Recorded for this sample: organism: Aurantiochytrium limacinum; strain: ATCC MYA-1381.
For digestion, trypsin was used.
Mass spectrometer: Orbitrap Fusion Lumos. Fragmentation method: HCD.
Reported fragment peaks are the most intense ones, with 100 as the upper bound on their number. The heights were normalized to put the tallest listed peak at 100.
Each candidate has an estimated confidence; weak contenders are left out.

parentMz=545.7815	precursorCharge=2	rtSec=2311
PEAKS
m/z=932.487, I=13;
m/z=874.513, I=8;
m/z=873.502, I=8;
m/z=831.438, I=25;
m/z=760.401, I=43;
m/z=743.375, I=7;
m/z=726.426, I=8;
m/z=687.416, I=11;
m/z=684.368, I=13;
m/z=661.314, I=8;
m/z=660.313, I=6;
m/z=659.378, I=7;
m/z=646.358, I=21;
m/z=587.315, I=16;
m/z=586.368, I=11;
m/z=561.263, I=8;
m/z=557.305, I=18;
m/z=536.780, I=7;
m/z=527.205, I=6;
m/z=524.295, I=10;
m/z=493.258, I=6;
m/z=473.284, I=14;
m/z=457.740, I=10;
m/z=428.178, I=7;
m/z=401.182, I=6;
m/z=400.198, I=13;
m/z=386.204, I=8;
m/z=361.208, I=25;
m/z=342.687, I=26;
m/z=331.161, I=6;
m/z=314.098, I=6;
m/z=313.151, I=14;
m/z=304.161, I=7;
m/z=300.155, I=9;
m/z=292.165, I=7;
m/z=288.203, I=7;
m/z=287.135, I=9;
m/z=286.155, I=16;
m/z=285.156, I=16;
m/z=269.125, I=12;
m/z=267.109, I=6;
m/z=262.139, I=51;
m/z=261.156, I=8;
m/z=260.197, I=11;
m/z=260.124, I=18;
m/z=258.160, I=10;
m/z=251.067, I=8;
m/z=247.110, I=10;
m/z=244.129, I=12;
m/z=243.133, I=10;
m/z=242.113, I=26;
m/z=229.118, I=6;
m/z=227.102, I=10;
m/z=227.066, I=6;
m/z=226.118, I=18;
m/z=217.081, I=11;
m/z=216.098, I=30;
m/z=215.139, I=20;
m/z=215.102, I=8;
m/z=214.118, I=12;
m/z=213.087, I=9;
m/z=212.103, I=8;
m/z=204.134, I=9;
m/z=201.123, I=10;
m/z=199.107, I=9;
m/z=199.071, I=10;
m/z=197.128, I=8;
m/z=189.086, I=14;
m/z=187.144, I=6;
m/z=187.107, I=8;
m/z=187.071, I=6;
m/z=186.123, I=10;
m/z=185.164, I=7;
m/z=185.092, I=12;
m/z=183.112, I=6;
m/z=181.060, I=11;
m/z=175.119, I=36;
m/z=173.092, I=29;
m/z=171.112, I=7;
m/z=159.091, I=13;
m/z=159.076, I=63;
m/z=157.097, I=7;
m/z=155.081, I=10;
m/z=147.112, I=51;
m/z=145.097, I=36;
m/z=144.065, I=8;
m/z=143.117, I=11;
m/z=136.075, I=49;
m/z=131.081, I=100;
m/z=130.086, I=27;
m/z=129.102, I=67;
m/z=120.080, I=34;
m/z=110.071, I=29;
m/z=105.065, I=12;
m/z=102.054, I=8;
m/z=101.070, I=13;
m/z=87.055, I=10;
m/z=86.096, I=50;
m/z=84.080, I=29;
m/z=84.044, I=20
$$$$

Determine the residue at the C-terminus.
Residue: lysine (K).

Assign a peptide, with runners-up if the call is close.
SATANVWVDK
Chance of being right: 99%

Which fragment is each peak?
147.112 -> y1, 262.139 -> y2, 361.208 -> y3, 646.358 -> y5, 760.401 -> y6, 831.438 -> y7, 932.487 -> y8, 159.076 -> b2, 260.124 -> b3, 331.161 -> b4, 129.102 -> y1-H2O, 130.086 -> y1-NH3, 244.129 -> y2-H2O, 743.375 -> y6-NH3, 457.740 -> y8-H2O²⁺, 493.258 -> y9-H2O²⁺, 242.113 -> b3-H2O, 313.151 -> b4-H2O, 428.178 -> b5-NH3, 131.081 -> a2, 536.780 -> parent-H2O²⁺, 269.125 -> int TAN-H2O, 285.156 -> int ANV, 287.135 -> int TAN, 386.204 -> int TANV, 400.198 -> int NVW, 401.182 -> int WVD, 84.080 -> imm(K-NH3), 87.055 -> imm(N), 159.091 -> imm(W)